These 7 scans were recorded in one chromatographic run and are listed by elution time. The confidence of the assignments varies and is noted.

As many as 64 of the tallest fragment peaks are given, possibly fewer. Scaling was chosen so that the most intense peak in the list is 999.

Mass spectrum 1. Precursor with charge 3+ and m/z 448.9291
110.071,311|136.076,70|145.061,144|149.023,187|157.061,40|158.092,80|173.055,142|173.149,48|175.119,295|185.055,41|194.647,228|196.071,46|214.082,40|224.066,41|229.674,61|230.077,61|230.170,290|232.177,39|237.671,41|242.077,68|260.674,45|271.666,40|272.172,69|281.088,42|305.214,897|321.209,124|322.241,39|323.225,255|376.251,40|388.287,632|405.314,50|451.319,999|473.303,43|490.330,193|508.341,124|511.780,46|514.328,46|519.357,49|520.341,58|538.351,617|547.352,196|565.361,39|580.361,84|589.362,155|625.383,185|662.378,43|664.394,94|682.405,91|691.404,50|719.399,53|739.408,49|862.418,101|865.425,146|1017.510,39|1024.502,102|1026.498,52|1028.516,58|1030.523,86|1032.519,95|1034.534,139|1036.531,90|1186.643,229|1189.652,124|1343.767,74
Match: unidentified

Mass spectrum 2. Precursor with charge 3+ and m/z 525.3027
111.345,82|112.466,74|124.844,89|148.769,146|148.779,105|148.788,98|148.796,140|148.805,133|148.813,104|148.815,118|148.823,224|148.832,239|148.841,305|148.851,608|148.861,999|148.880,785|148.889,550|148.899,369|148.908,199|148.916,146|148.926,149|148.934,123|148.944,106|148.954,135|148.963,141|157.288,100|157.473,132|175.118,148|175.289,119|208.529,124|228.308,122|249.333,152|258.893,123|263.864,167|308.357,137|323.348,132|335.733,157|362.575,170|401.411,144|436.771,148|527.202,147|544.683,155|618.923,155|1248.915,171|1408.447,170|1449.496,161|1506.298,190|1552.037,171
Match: unknown

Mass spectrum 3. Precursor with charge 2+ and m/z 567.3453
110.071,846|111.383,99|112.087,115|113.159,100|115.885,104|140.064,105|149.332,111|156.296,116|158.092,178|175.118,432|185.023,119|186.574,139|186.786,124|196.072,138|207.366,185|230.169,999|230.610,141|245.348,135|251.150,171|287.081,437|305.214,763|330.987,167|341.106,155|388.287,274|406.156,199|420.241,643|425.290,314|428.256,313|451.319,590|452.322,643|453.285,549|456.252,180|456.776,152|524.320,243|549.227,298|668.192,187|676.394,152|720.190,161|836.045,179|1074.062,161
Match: no confident match

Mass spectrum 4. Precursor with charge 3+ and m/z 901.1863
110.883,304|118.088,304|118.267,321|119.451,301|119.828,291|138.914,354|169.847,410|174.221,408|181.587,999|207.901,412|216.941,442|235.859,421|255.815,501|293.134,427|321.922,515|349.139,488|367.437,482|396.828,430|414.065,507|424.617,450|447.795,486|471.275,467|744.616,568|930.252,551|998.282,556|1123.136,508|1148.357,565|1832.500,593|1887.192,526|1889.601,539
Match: no confident match

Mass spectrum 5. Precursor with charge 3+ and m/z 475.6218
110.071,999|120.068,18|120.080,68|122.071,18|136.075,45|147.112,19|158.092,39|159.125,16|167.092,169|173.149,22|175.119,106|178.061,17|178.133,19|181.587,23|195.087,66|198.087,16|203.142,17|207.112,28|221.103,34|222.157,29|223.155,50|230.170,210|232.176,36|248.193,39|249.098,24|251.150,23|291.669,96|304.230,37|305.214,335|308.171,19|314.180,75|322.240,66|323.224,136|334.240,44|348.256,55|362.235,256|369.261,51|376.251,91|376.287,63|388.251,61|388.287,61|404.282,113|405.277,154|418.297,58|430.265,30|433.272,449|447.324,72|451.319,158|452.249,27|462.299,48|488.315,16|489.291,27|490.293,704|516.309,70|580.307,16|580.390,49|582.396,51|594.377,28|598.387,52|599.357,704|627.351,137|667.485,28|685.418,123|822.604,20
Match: [TMTpro]-QGHISFK[TMTpro] - 0.65; else other - 0.35
Identified fragments: imm. H at 110.071, imm. F at 120.080, internal GH-CO at 167.092, internal GH at 195.087, internal HI-CO at 223.155, internal HI at 251.150, tag ion at 305.214, internal GHI at 308.171, b3++ at 314.180, a1 at 405.277, b1 at 433.272, y1 at 451.319, a2 at 462.299, b2 at 490.293, y2 at 598.387, a3 at 599.357, b3 at 627.351, y3 at 685.418

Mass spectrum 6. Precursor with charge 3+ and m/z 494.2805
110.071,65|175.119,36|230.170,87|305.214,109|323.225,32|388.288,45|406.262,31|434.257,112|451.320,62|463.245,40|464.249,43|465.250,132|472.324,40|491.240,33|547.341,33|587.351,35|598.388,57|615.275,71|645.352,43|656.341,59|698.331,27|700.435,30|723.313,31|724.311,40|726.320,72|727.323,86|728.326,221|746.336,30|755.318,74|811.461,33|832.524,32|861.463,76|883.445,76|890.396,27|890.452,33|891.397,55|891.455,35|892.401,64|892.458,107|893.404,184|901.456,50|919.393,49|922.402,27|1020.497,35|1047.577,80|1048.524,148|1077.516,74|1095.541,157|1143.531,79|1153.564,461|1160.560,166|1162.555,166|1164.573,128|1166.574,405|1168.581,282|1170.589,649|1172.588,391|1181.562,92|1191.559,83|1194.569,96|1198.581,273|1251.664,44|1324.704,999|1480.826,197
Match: unidentified

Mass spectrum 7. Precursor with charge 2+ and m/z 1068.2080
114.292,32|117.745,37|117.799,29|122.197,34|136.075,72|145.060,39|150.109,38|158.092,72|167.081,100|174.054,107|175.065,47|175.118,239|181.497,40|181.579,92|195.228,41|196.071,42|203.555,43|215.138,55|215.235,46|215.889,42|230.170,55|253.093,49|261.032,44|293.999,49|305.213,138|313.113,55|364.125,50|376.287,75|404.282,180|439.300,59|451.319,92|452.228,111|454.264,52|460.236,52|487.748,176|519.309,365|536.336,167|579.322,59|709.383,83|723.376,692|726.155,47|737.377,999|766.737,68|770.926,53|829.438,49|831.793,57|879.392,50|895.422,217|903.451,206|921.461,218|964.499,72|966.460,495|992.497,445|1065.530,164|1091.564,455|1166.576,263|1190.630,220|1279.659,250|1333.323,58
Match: unassigned

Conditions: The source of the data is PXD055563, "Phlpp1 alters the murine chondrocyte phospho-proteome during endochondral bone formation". The sample was sourced from Mus musculus. Conditions of this sample: material: chondrocytes; extract: total protein (unenriched); fraction: 01. Protease: trypsin. The spectra were recorded on Orbitrap Fusion Lumos.